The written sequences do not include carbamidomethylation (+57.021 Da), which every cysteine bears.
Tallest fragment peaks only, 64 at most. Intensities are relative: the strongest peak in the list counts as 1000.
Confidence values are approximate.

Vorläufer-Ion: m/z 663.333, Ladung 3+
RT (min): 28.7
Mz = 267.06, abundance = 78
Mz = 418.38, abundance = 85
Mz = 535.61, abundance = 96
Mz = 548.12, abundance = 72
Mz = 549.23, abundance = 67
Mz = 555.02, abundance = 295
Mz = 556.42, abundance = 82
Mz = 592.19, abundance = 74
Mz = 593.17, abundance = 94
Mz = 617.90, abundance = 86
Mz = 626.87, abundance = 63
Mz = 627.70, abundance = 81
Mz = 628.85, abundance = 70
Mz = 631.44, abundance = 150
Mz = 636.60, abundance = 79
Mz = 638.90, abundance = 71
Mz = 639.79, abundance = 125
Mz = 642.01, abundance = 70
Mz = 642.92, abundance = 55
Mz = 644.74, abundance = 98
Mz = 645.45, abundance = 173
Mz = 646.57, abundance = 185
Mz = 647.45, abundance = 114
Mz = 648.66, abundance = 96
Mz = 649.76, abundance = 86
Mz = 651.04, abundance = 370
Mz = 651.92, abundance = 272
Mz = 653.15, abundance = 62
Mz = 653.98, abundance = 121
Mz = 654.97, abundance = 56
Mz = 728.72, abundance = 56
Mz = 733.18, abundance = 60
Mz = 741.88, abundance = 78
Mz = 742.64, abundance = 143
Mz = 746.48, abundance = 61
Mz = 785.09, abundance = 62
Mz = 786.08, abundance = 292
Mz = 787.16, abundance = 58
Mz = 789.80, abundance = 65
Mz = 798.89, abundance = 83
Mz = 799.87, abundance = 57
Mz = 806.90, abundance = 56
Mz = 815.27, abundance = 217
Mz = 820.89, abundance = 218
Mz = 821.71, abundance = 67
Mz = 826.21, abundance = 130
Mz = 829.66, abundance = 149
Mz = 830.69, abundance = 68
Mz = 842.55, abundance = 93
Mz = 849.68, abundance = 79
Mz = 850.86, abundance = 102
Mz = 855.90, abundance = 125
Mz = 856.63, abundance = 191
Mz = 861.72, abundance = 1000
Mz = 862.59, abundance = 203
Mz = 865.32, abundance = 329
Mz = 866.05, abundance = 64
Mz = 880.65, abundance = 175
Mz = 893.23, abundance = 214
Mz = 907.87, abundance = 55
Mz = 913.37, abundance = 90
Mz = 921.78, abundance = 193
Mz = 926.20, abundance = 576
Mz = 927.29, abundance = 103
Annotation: y4 = 418.38, y6 +ID = 646.57, y8 +FS = 880.65, y15++ = 826.21, y16++ +A = 861.72, y17++ +E = 926.20, y17+++ = 617.90, b10++ = 555.02, b14++ = 786.08, b15++ +S = 829.66, b16++ +A = 865.32, b17++ +I = 921.78, b16-H2O++ = 855.90
Candidate peptides:
  HEANQIRSGDFSIDSAIK | 99%
Elemental formula: C84H134N26O30; Calculated monoisotopic mass: 1986.9759 Da; Explained intensity: 41%; Bond coverage: 9 of 17; From protein: Bifunctional muramidase/lytic transglycosylase CwlQ (cwlQ, O31608); Species: Bacillus subtilis; Observed mass: 1986.977 Da; Order taken from the database: N4-D10, F11-S12, I13-D14

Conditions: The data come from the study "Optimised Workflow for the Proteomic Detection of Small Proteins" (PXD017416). The material is from Bacillus subtilis subsp. subtilis str. 168. It compares small protein enrichment on small-pore solid phase material, alternative proteases to trypsin (Lys-C, Arg-C, chymotrypsin) and a proteogenomic search database, and applies the protocol to cells grown under 14 conditions. Experimental condition: strain: 168 trp+; material: cells (intracellular proteins); extract: Lys-C digest; method: LTQ Orbitrap Elite, CID. The protease used was trypsin. MS2 fragmentation method: CID. Expect fragment mass errors of up to 0.5 m/z.